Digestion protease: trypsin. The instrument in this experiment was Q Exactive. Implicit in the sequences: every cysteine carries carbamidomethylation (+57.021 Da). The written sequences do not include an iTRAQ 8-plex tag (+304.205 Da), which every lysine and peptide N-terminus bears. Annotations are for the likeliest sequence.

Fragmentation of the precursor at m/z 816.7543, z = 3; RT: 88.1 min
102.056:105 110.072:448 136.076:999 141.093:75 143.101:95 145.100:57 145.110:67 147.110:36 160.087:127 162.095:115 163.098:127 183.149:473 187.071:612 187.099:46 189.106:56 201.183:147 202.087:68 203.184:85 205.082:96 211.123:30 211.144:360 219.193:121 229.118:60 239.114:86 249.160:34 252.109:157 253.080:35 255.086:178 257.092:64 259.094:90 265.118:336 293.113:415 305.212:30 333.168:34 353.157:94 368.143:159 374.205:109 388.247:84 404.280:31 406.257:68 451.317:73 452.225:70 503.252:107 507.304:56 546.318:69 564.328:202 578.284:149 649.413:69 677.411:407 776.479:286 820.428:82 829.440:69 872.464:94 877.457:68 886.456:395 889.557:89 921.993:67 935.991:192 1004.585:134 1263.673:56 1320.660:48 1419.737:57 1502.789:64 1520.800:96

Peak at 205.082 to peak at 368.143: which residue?
That is a gap of 163.061, so it matches tyrosine (Y) (residue mass 163.063).

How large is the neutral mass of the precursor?
It is 2447.241 Da, since (m/z − 1.00728) × 3 gives that value.

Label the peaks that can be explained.
205.082: y2+ +EG, 368.143: y3+ +Y, 578.284: y5+ +PI, 406.257: b1+ +T, 507.304: b2+ +T, 564.328: b3+ +G, 677.411: b4+ +I, 776.479: b5+ +V, 889.557: b6+ +L, 1004.585: b7+ +D, 1263.673: b10+ +SGD, 1419.737: b12+ +GV, 1520.800: b13+ +T, 829.440: b14++ +H, 886.456: b15++ +N, 935.991: b16++ +V, 187.071: y2-H2O+, 546.318: b3-H2O+, 1502.789: b13-H2O+, 820.428: b14-H2O++, 877.457: b15-H2O++, 649.413: a4+, 183.149: int(PI-CO), 211.144: int(PI), 229.118: int(LD), 239.114: int(TH), 252.109: int(HN), 265.118: int(YE-CO), 293.113: int(YE), 353.157: int(THN), 374.205: int(PIY), 452.225: int(VTHN), 503.252: int(PIYE), 102.056: immonium E, 110.072: immonium H, 136.076: immonium Y, 305.212: intact tag

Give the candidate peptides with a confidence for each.
TTGIVLDSGDGVTHNVPIYEG, almost certain, 99%

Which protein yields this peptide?
Actin, alpha skeletal muscle (ACTA1, P68133), residues 150 to 170 (shared; other genes: 3).

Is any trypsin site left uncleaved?
Zero.